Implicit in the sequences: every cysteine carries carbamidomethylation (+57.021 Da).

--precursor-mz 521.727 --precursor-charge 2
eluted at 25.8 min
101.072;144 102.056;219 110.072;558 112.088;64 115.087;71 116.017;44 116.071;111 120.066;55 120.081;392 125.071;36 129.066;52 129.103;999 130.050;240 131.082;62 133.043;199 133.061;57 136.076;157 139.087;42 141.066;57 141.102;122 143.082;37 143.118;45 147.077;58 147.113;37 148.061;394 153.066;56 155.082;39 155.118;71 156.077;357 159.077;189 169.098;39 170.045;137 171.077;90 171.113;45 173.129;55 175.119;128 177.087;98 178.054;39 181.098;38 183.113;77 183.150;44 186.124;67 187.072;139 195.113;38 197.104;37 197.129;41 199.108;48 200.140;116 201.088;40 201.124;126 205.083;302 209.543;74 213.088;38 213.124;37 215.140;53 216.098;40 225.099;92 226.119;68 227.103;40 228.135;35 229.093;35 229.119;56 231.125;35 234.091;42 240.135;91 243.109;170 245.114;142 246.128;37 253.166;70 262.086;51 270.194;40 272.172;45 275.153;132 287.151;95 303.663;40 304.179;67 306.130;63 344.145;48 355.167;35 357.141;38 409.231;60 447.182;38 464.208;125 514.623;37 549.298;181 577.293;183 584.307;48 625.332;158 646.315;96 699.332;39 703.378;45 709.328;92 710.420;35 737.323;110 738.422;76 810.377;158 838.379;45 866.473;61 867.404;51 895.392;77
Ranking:
* FRCLCTGE [99%]
PTMs: only the fixed ones
Molecular formula: C42H67N13O14S2
Monoisotopic mass: 1041.4372 Da
Explained intensity: 32%
Backbone bonds with an ion: 6 of 7
Cleavage: one end was not made by the enzyme
Stretches of unproven order: F1-R2
Labelled peaks:
| m/z | ion |
|---|---|
| 102.06 | imm E |
| 112.09 | imm R-NH3 |
| 120.08 | imm F |
| 130.05 | y1-H2O |
| 133.04 | imm C(cam) |
| 148.06 | y1 |
| 187.07 | y2-H2O |
| 205.08 | y2 |
| 287.15 | b2-NH3 |
| 304.18 | b2 |
| 306.13 | y3 |
| 447.18 | b3-NH3 |
| 464.21 | b3 |
| 549.30 | a4 |
| 577.29 | b4 |
| 709.33 | a5 |
| 737.32 | b5 |
| 810.38 | a6 |
| 838.38 | b6 |
| 867.40 | a7 |
| 895.39 | b7 |

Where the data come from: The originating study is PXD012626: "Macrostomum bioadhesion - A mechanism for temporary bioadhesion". In terms of species, the sample is from Macrostomum lignano. Experimental condition: strain: DV1; material: tail tissue; extract: deglycosylated. Cleaved with Lys-N. Spectra were acquired by HCD fragmentation; the instrument was Q Exactive.